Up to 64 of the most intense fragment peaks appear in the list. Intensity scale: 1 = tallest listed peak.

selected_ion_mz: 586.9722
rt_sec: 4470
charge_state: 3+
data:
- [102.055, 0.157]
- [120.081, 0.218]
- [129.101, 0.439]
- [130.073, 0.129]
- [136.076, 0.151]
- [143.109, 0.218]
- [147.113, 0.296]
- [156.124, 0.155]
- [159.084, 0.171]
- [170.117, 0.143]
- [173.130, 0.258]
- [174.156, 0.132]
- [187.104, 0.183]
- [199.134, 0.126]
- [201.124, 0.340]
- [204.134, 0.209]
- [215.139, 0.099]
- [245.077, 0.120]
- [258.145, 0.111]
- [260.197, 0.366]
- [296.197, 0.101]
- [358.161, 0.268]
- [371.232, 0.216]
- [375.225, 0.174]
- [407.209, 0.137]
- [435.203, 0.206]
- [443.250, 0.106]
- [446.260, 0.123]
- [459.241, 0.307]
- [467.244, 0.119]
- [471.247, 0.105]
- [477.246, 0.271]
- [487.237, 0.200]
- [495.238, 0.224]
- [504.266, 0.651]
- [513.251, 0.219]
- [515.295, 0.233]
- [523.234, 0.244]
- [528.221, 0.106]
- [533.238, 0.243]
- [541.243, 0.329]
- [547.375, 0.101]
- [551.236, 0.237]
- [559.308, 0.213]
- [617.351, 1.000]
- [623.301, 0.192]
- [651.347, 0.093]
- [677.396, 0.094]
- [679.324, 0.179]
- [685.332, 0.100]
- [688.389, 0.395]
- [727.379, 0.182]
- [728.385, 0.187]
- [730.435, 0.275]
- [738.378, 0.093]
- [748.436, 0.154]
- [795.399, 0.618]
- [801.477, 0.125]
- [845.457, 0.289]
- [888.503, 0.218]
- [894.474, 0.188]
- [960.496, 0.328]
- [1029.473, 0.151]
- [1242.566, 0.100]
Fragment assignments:
147.113: y1
260.197: y2
375.225: y3
504.266: y4
617.351: y5
730.435: y6
845.457: y7
960.496: y8
201.124: b2
371.232: b4
728.385: b7
1029.473: b10
129.101: y1-18
487.237: y4-17
296.197: b3-18
173.130: a2
258.145: SIG internal
358.161: IED internal
471.247: DLLE internal
102.055: imm. E
Ranked matches:
  LSIGIEDADDLLEDIK: 99%
Modified residues: none; Calculated mass: 1757.8935 Da; Error: +0.7 ppm; Explained intensity: 42%; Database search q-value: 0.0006; Precursor neutral mass: 1757.895 Da; Order not shown by the fragments: L1-S2, I3-G4, I5-D7

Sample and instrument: The protease here was trypsin.